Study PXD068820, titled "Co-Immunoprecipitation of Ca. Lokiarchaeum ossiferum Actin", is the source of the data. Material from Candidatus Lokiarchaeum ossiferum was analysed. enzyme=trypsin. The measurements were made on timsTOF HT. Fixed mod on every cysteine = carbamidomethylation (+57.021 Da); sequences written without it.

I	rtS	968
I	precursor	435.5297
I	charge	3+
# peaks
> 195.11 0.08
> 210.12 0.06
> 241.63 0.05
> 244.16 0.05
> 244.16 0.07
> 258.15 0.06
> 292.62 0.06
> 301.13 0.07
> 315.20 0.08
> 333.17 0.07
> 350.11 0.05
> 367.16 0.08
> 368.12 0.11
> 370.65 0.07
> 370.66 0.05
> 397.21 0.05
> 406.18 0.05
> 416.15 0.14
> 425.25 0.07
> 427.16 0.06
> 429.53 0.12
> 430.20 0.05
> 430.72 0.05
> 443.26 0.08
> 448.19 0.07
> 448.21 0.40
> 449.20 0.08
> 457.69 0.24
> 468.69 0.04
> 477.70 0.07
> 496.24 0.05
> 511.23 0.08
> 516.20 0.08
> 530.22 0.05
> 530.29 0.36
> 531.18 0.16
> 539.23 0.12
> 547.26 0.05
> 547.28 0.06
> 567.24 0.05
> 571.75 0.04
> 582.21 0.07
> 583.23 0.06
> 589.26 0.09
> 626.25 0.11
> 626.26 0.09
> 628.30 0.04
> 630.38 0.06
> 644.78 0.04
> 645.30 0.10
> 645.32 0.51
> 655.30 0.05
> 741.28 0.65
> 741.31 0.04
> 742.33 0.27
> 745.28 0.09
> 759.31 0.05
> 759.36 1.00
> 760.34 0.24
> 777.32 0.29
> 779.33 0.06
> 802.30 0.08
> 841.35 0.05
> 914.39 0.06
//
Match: QVYHDDVDGEK 99%
Modifications: none
Formula: C55H81N15O22
Monoisotopic mass: 1303.5681 Da
Precursor mass error: -0.6 ppm
Matched intensity: 38%
Bonds covered: 6 of 10
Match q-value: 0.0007
Protein match: VCBS repeat-containing protein (NEF87_004126, A0ABY6HWT4)
Protein positions: 253-263
Organism: Candidatus Lokiarchaeum
Precursor neutral mass: 1303.567 Da
Peak annotations: 258.15: y2-H2O | 333.17: y3 | 368.12: int HDD | 370.65: b6-H2O^2+ | 416.15: int YHD | 429.53: precursor-H2O^3+ | 430.20: y4-H2O | 448.21: y4 | 457.69: y8^2+ | 477.70: b8-H2O^2+ | 511.23: b4-NH3 | 530.22: y9-H2O^2+ | 531.18: int YHDD | 539.23: y9^2+ | 547.28: y5 | 626.26: b5-NH3 | 741.28: b6-NH3 | 759.31: y7-H2O | 777.32: y7 | 914.39: y8